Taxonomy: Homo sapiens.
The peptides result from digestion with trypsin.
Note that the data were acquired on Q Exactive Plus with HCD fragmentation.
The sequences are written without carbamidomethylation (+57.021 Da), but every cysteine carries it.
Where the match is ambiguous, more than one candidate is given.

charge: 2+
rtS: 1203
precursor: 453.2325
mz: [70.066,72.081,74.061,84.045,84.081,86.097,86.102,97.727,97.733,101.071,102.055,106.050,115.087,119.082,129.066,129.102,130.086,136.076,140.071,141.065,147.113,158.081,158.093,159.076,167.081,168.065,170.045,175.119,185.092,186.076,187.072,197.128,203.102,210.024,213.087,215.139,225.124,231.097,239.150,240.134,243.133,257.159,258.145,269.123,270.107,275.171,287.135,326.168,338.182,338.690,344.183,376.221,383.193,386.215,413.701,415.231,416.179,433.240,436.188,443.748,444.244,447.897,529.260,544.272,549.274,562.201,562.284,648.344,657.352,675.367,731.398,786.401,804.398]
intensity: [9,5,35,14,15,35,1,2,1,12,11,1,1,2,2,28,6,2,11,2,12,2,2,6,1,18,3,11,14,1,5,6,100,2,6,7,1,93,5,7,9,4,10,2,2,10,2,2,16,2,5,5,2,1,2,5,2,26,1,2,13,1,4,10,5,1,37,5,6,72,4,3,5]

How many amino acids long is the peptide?
Peptide length = 8 residues.

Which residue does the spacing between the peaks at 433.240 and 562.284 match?
gap=129.044; residue=glutamate (E); residue mass=129.043

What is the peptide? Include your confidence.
{"TEIEGTQK": "99%"}

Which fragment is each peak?
74.061,a1
84.045,imm(E-H2O)
84.081,imm(K-NH3)
86.097,imm(L/I)
101.071,imm(Q)
102.055,imm(E)
129.102,y1-H2O
130.086,y1-NH3
141.065,internal-GT-H2O
147.113,y1
159.076,internal-GT
187.072,internal-EG
203.102,a2
213.087,b2-H2O
215.139,internal-EI-CO
225.124,internal-EI-H2O
231.097,b2
243.133,internal-EI
257.159,y2-H2O
258.145,y2-NH3
269.123,internal-GTQ-H2O
275.171,y2
287.135,internal-GTQ
326.168,b3-H2O
344.183,b3
376.221,y3
415.231,y4-H2O
416.179,internal-EGTQ
433.240,y4
544.272,y5-H2O
562.284,y5
657.352,y6-H2O
675.367,y6
786.401,y7-H2O